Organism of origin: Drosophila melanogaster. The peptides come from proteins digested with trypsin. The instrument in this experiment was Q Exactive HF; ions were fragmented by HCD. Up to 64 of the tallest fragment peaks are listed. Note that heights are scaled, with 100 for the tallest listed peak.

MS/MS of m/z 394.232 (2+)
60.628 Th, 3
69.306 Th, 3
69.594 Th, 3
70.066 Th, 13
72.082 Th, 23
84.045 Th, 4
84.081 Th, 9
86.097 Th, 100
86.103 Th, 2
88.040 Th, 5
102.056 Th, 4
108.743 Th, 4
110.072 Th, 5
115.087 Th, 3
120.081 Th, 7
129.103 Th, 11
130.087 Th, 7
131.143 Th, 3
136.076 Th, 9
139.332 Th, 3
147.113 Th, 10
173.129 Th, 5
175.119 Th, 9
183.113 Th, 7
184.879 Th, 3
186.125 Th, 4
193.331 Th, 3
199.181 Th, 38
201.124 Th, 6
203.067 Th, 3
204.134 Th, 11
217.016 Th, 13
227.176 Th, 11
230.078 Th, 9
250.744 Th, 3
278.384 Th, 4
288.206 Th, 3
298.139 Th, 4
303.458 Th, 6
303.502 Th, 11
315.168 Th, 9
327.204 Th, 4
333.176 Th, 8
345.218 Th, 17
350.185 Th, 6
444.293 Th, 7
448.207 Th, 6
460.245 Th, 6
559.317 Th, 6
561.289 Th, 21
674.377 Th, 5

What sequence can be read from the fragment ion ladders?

The precursor's neutral mass is 786.449 Da, given m/z 394.232 and charge 2+.

The y series goes from the C-terminus, and its starting value is water plus a proton (19.018):
y1 147.113: +128.095 = K
y2 204.134: +57.021 = G
y3 333.176: +129.042 = E
y4 448.207: +115.031 = D
y5 561.289: +113.082 = L/I
y6 674.377: +113.088 = L/I
Last y ion to MH+: 113.08 = L/I

Matched to LLLDEGK, 786.449 Da calc. The masses do not tell L from I, so that choice is not read from the ladders.

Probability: 0.99
Peak labels: y1 = 147.11, y2 = 204.13, y3 = 333.18, y4 = 448.21, y5 = 561.29, y6 = 674.38, b2 = 227.18, y1-18 = 129.10, y1-17 = 130.09, y2-18 = 186.13, y3-18 = 315.17, a2 = 199.18, Imm-E-18 = 84.05, Imm-K-17 = 84.08, Imm-L/I = 86.10, Imm-D = 88.04, Imm-E = 102.06